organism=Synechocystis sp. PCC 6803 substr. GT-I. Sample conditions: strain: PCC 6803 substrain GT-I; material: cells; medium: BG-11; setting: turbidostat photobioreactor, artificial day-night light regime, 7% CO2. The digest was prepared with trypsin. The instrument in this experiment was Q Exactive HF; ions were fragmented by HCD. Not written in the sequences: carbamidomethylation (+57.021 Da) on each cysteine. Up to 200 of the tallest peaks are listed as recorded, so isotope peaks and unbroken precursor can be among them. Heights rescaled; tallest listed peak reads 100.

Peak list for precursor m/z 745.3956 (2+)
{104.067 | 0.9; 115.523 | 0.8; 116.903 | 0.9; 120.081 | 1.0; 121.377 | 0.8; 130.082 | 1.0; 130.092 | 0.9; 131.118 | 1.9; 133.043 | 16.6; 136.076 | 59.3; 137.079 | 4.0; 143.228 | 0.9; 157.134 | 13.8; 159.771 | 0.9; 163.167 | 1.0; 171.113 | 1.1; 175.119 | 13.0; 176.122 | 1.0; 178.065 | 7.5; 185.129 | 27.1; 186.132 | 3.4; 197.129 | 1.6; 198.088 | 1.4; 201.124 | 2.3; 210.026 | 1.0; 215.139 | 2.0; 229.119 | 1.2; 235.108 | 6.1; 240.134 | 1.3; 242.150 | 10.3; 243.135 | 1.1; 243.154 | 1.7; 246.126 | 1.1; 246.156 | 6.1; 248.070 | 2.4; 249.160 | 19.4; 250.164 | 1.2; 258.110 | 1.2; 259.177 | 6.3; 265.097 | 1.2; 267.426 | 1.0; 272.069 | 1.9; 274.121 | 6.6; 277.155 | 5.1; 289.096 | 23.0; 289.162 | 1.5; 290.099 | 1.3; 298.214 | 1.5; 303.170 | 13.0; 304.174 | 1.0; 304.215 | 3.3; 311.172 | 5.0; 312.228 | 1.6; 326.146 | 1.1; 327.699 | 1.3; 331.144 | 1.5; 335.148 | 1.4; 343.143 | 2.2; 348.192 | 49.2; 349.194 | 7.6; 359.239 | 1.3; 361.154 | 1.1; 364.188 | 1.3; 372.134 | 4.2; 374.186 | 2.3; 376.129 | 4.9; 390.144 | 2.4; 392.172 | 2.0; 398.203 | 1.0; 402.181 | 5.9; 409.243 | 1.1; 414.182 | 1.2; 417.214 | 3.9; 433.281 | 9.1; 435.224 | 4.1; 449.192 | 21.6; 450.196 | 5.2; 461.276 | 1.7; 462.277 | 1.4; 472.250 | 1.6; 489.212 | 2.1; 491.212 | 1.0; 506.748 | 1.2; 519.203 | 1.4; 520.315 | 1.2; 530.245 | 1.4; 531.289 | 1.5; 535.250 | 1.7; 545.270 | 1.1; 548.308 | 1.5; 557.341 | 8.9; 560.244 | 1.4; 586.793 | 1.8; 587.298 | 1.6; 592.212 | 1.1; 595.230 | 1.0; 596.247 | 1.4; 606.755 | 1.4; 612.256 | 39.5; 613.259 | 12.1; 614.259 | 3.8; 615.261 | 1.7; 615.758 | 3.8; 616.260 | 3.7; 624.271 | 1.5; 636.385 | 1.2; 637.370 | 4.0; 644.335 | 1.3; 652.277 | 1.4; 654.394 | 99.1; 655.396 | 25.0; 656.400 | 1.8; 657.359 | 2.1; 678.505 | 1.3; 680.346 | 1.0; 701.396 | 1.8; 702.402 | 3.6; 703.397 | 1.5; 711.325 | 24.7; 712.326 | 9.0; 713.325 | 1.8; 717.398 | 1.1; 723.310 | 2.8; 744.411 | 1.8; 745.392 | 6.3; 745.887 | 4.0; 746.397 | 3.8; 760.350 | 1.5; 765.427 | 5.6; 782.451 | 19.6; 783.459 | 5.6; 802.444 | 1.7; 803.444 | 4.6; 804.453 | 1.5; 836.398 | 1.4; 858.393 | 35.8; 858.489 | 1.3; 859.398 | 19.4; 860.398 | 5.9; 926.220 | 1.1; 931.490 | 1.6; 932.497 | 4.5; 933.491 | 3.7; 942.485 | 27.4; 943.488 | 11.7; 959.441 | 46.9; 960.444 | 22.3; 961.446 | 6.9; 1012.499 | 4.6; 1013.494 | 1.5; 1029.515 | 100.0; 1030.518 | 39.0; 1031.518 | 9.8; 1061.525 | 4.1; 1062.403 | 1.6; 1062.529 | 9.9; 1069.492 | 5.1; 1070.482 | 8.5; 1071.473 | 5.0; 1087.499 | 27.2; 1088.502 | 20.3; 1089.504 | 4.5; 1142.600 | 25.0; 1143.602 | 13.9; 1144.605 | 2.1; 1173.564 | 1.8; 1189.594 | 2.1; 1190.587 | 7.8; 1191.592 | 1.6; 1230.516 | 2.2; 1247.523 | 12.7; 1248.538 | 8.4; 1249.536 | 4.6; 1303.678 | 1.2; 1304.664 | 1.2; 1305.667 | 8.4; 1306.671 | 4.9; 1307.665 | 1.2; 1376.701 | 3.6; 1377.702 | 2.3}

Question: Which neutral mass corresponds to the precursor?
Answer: Neutral mass = 2 × (m/z − 1.00728) = 1488.777 Da.

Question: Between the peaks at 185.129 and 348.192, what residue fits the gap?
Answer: The peaks are 163.063 apart, matching tyrosine (Y) with residue mass 163.063.

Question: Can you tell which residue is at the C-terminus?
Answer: Arginine (R).

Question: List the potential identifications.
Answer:
#1 IAYISCQPPTLAR, confident

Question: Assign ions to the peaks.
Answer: 133.043 immonium C(cam), 136.076 immonium Y, 137.079 immonium Y iso1, 157.134 a2, 175.119 y1, 176.122 y1 iso1, 185.129 b2, 186.132 b2 iso1, 197.129 internal-TL-H2O, 201.124 internal-IS, 215.139 internal-TL, 235.108 internal-AY, 246.156 y2, 248.070 internal-SC, 249.160 internal-YI-CO, 250.164 internal-YI-CO iso1, 277.155 internal-YI, 289.096 internal-CQ, 290.099 internal-CQ iso1, 327.699 y6^2, 343.143 internal-ISC-H2O, 348.192 b3, 349.194 b3 iso1, 359.239 y3, 361.154 internal-ISC, 364.188 internal-YIS, 376.129 internal-SCQ, 409.243 internal-PPTL, 433.281 a4, 435.224 internal-AYIS, 461.276 b4, 489.212 internal-ISCQ, 506.748 y9-NH3^2, 520.315 a5, 548.308 b5, 557.341 y5, 636.385 y6-H2O, 637.370 y6-NH3, 644.335 y11-H2O^2, 654.394 y6, 655.396 y6 iso1, 656.400 y6 iso2, 680.346 y12-NH3^2, 745.392 parent^2, 745.887 parent^2 iso1, 765.427 y7-NH3, 782.451 y7, 783.459 y7 iso1, 836.398 b7, 942.485 y8, 943.488 y8 iso1, 1012.499 b9-H2O, 1013.494 b9-H2O iso1, 1029.515 y9, 1030.518 y9 iso1, 1031.518 y9 iso2, 1142.600 y10, 1143.602 y10 iso1, 1144.605 y10 iso2, 1305.667 y11, 1306.671 y11 iso1, 1307.665 y11 iso2, 1376.701 y12, 1377.702 y12 iso1

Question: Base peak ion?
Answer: The peak at m/z 1029.515 is the ion y9, which here means the last 9 residues (SCQPPTLAR), charge 1+.

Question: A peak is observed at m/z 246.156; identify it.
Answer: For m/z 246.156, the assignment is y2: the last 2 residues (AR), charge 1+.

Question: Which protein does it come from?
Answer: Uncharacterized RNA methyltransferase sll1967 (sll1967, P73374), residues 412 to 424.